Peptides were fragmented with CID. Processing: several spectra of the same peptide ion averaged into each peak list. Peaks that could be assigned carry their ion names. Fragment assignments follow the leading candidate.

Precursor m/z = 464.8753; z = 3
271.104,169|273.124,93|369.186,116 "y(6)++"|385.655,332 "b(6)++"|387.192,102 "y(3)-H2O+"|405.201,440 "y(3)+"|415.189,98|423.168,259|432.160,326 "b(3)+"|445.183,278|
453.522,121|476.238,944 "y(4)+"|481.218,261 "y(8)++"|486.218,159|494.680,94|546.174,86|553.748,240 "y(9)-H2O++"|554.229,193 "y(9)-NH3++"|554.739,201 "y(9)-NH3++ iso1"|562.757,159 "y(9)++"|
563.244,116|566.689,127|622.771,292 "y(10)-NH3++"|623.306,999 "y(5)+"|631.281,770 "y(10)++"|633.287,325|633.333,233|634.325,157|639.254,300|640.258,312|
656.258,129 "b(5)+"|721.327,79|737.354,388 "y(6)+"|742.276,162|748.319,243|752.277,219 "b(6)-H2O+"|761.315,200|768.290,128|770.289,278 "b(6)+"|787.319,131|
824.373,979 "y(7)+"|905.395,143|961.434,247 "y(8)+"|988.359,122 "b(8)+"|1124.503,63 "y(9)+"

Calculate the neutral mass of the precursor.
1391.604 Da, from (m/z − 1.00728) × 3.

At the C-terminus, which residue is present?
R, that is, arginine.

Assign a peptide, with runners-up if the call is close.
MHYHSNFAETR [firm]

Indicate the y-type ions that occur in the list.
y3, y4, y5, y6, y7, y8, y9 and y10.

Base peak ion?
mz=623.306; ion=y(5)+; description=the last 5 residues (FAETR), charge 1+

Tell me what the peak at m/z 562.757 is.
m/z 562.757 = y(9)++; the last 9 residues (YHSNFAETR), charge 2+.